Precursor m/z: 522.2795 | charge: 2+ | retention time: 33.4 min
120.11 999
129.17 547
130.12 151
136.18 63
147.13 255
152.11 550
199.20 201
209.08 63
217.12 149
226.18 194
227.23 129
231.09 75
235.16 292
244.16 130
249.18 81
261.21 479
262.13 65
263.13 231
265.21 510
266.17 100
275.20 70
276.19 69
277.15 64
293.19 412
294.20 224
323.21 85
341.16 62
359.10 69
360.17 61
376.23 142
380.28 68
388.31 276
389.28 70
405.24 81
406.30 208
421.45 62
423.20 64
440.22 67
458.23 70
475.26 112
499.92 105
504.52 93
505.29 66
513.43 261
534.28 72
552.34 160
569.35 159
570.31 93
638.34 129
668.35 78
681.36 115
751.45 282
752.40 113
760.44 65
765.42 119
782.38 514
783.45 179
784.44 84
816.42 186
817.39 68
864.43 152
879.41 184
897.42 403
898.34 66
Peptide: (ac)-HIIYVDNK (70%); alternatively none of these (30%)
Peaks accounted for: 152.11: a(1), 129.17: y(1)-H2O, 265.21: a(2), 261.21: y(2), 293.19: b(2), 897.42: b(7), 751.45: y(6), 388.31: b(3)-H2O, 513.43: prec-H2O++, 147.13: y(1), 406.30: b(3), 879.41: b(7)-H2O, 569.35: b(4), 864.43: y(7), 376.23: y(3), 244.16: y(2)-NH3, 638.34: y(5), 765.42: b(6)-H2O, 752.40: y(6) M+1, 475.26: y(4), 668.35: b(5), 458.23: y(4)-NH3, 275.20: b(2)-H2O, 898.34: b(7) M+1, 136.18: imm(Y)

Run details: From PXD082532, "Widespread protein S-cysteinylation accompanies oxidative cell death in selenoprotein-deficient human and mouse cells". The study covers Homo sapiens and Mus musculus. Recorded for this sample: extract: in-gel tryptic digest. Protease: trypsin. Instrument used: Orbitrap Fusion Lumos. Fragmentation used: HCD. Fragment masses are of low resolution, good to about 0.5 m/z.